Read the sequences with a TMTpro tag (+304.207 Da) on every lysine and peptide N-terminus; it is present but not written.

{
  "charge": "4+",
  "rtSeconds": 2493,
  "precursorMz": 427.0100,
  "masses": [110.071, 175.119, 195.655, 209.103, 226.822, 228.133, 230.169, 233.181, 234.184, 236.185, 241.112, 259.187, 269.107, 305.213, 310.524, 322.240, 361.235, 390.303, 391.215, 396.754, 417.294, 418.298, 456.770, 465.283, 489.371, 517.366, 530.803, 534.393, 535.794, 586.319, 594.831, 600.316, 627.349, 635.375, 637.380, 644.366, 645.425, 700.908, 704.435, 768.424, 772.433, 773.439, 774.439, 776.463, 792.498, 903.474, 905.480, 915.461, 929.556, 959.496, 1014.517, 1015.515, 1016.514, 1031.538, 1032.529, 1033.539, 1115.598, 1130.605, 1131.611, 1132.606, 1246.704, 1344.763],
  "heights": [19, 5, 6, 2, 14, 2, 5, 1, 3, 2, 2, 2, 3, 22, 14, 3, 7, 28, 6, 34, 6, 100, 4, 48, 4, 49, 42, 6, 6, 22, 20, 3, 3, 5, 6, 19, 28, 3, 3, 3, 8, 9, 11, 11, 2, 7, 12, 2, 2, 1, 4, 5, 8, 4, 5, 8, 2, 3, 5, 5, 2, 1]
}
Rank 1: IVQMHANKR
How sure: high
Modifications: only the fixed ones
Elemental formula: C62[13C]14H131N19[15N]4O18S
Calculated mass: 1704.0114 Da
Error: -0.3 ppm
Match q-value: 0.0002
Precursor neutral mass: 1704.011 Da
Annotated peaks: {"418.298": "b1", "517.366": "b2", "465.283": "y5++", "530.803": "y6++", "396.754": "y4++", "390.303": "a1", "645.425": "b3", "586.319": "y7-NH3++", "305.213": "cleaved tag", "594.831": "y7++", "644.366": "y8++", "110.071": "H immonium", "310.524": "y5+++", "776.463": "b4", "361.235": "y3++", "175.119": "y1", "456.770": "y5-NH3++", "489.371": "a2", "269.107": "int. MH", "704.435": "y3-NH3", "792.498": "y4", "209.103": "int. HA", "228.133": "int. VQ", "241.112": "int. MH-CO", "929.556": "y5"}

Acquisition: The protease here was trypsin. Spectra were acquired on Orbitrap Fusion Lumos.